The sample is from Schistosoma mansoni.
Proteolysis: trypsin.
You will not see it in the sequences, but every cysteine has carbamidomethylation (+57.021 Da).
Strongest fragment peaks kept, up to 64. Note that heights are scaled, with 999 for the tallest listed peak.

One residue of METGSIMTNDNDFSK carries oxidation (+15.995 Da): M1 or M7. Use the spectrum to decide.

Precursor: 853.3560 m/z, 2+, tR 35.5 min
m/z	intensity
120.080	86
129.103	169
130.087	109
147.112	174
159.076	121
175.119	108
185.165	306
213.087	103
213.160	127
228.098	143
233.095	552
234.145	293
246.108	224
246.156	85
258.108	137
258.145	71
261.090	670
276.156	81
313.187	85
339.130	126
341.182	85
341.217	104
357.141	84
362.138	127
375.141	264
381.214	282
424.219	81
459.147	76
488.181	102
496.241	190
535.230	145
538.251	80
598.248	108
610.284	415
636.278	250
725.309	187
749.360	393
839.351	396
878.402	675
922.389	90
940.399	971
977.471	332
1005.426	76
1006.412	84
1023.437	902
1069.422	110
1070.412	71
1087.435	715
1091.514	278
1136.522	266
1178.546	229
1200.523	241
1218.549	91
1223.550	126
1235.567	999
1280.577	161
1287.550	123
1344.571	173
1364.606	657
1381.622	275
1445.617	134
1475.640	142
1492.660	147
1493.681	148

Fits M7, not M1: b2 at 261.090, y9 at 1087.435 and y10 at 1200.523. So it is M7: METGSIM(ox)TNDNDFSK.

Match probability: 99%
Peak identities:
* 147.112 = y1 +K
* 234.145 = y2 +S
* 381.214 = y3 +F
* 496.241 = y4 +D
* 610.284 = y5 +N
* 725.309 = y6 +D
* 839.351 = y7 +N
* 940.399 = y8 +T
* 1087.435 = y9 +M(ox)
* 1200.523 = y10 +I
* 1287.550 = y11 +S
* 1344.571 = y12 +G
* 1445.617 = y13 +T
* 261.090 = b2 +ME
* 362.138 = b3 +T
* 129.103 = y1-H2O
* 130.087 = y1-NH3
* 922.389 = y8-H2O
* 1023.437 = y9-CH4SO
* 1069.422 = y9-H2O
* 1070.412 = y9-NH3
* 1136.522 = y10-CH4SO
* 1223.550 = y11-CH4SO
* 1280.577 = y12-CH4SO
* 1381.622 = y13-CH4SO
* 488.181 = b5-H2O
* 233.095 = a2
* 159.076 = internal TG
* 228.098 = internal TGS-H2O
* 246.108 = internal TGS
* 258.145 = internal GSI
* 459.147 = internal NDND
* 120.080 = immonium F
Likely co-fragmented peptide: IVQEGSNVELTCEAR/2 at m/z 852.92, with y1 175.119, b2 213.160, y2 246.156, b3 341.217, y4 535.230, y5 636.278, y6 749.360, y7 878.402, y8 977.471, y9 1091.514, y10 1178.546, y11 1235.567, y12 1364.606, y13 1492.660